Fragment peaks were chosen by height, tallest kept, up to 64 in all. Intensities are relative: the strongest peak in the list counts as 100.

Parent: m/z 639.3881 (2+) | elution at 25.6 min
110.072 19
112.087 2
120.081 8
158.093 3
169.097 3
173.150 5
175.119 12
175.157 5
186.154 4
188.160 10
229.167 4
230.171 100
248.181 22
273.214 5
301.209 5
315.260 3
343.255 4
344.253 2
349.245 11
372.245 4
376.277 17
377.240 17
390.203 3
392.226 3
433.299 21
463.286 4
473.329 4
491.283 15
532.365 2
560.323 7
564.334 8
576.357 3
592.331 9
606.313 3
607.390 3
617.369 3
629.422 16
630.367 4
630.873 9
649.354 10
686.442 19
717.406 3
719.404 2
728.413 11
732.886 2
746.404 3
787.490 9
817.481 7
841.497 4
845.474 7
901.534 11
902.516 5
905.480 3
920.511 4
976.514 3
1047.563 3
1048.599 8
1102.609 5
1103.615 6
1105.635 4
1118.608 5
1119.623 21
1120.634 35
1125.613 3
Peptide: (+229.16)-FNTGPVGK(+229.16)
Probability correct: 0.99
Alternatives: -
Mods: a TMT 6/10/11-plex tag on the N-terminus and a TMT 6/10/11-plex tag on K8; Precursor mass error: +5.6 ppm; Protein: Pre-mRNA-processing-splicing factor 8 (PRPF8, Q6P2Q9); Order not fixed by the main ion series: none
Fragment ions:
110.072 19 unknown
112.087 2 unknown
120.081 8 immonium F
158.093 3 unknown
169.097 3 unknown
173.150 5 unknown
175.119 12 unknown
175.157 5 unknown
186.154 4 unknown
188.160 10 unknown
229.167 4 unknown
230.171 100 whole tag
248.181 22 unknown
273.214 5 unknown
301.209 5 unknown
315.260 3 unknown
343.255 4 unknown
344.253 2 unknown
349.245 11 a1
372.245 4 unknown
376.277 17 y1
377.240 17 b1
390.203 3 unknown
392.226 3 unknown
433.299 21 y2
463.286 4 a2
473.329 4 unknown
491.283 15 b2
532.365 2 y3
560.323 7 unknown
564.334 8 a3
576.357 3 unknown
592.331 9 b3
606.313 3 unknown
607.390 3 unknown
617.369 3 unknown
629.422 16 y4
630.367 4 unknown
630.873 9 p-NH3²⁺
649.354 10 b4
686.442 19 y5
717.406 3 unknown
719.404 2 unknown
728.413 11 unknown
732.886 2 unknown
746.404 3 b5
787.490 9 y6
817.481 7 a6
841.497 4 unknown
845.474 7 b6
901.534 11 y7
902.516 5 unknown
905.480 3 unknown
920.511 4 unknown
976.514 3 unknown
1047.563 3 unknown
1048.599 8 unknown
1102.609 5 unknown
1103.615 6 unknown
1105.635 4 unknown
1118.608 5 unknown
1119.623 21 unknown
1120.634 35 unknown
1125.613 3 unknown

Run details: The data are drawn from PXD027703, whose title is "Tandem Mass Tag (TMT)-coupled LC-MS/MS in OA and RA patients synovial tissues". The specimen is from Homo sapiens. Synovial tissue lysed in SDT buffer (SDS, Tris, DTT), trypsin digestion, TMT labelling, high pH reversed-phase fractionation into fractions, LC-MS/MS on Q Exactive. The sample: run type: fraction series; material: synovial tissue; mixed groups: rheumatoid arthritis pools and osteoarthritis pools; extract: high pH reversed-phase peptide fraction. Digestion was done with trypsin. The spectra come from Q Exactive, and fragmentation was by HCD.